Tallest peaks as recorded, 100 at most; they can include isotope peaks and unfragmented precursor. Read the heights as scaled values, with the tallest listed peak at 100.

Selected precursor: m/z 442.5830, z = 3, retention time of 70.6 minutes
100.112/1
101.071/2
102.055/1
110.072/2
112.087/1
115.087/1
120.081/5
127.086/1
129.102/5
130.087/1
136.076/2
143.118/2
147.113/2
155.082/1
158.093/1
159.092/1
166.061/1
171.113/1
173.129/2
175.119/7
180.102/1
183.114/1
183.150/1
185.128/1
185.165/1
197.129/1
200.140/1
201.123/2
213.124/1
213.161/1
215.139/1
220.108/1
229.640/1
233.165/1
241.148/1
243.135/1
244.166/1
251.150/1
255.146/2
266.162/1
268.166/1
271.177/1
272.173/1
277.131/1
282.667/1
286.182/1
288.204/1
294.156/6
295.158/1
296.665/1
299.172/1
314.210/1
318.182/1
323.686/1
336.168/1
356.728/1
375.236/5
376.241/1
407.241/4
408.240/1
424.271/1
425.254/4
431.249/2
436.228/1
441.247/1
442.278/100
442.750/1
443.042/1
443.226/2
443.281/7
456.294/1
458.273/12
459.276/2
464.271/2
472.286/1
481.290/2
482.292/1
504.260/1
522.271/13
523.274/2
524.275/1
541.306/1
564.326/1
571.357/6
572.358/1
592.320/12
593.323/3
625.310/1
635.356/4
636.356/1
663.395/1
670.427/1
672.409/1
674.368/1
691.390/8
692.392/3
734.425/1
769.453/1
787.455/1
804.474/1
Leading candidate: VH[+57.0215]IGQVIM[+15.9949]SIR [50%]; else [+57.0215]-VHIGQVIM[+15.9949]SIR [25%]
Localization is not certain.
Measured neutral mass: 1324.727 Da
Marked peaks (top candidate):
101.071,Q immonium
110.072,H immonium
112.087,R-17 immonium
143.118,internal IG-28
158.093,y1-17
171.113,internal IG
173.129,internal SI-28
175.119,y1
183.114,internal SI-18
185.165,internal VI-28
201.123,internal SI
213.161,internal VI
266.162,a2
271.177,y2-17
286.182,y5-64(2+)
288.204,y2
294.156,b2
295.158,b2 M+1
296.665,b5(2+)
299.172,internal IGQ
318.182,y5(2+)
375.236,y3
376.241,y3 M+1
407.241,b3
408.240,b3 M+1
458.273,y4-64
459.276,y4-64 M+1
504.260,y4-18
522.271,y4
523.274,y4 M+1
524.275,y4 M+2
564.326,a5
571.357,y5-64
572.358,y5-64 M+1
592.320,b5
593.323,b5 M+1
635.356,y5
636.356,y5 M+1
663.395,a6
670.427,y6-64
674.368,b6-17
691.390,b6
692.392,b6 M+1
734.425,y6
787.455,b7-17
804.474,b7

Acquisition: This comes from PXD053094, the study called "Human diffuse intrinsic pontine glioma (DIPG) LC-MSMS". Organism(s): Homo sapiens. Sample details: material: anti-Flag immunoprecipitate from whole-cell lysate; extract: Flag affinity pull-down, SDS-PAGE gel bands. Digestion of the proteins employed trypsin. MS2 spectra: HCD, acquired on Q Exactive HF.